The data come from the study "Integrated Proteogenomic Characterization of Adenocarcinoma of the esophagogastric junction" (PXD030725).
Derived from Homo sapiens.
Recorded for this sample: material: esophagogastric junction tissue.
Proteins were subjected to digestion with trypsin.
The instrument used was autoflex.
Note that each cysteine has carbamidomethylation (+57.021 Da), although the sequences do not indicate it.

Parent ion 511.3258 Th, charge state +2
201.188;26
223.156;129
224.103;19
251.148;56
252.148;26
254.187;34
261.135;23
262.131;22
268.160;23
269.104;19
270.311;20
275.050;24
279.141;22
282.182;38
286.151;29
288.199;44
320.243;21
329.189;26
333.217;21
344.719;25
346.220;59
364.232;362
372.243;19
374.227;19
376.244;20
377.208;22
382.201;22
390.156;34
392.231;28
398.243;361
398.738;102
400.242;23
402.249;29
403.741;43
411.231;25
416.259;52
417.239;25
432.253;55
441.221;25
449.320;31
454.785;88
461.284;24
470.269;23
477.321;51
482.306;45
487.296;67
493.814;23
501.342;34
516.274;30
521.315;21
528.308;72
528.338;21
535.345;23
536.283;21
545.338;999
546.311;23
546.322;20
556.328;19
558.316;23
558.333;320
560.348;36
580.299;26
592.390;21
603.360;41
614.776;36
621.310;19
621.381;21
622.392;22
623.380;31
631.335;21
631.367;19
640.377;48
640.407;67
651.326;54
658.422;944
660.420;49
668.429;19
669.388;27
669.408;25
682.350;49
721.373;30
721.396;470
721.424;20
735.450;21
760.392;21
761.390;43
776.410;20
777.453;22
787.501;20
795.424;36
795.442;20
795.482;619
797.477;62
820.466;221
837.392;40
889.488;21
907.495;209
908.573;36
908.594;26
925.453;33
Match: ILHILGSIR
Assignment confidence: very strong
Mods: none
Elemental formula: C47H84N14O11
Calculated mass: 1020.6444 Da
Bond coverage: 6 of 8
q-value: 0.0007
Protein: Actin-related protein 10 (ACTR10, Q9NZ32)
Residues the ladder does not order: G6-S7, I8-R9
Peak annotations: internal LH-28 (223.156) | internal LH (251.148) | y2 (288.199) | b3-18 (346.220) | b3 (364.232) | y7^2 (398.243) | y4 (432.253) | a4 (449.320) | y8^2 (454.785) | b4 (477.321) | y5-17 (528.308) | y5 (545.338) | y6-18 (640.407) | y6 (658.422) | y7 (795.482) | y8 (908.573)
Looks chimeric with: LSVYAALQR (2+, m/z 510.79): y3 (416.259) | y4 (487.296) | y5 (558.333) | y6 (721.396) | y7 (820.466) | y8 (907.495)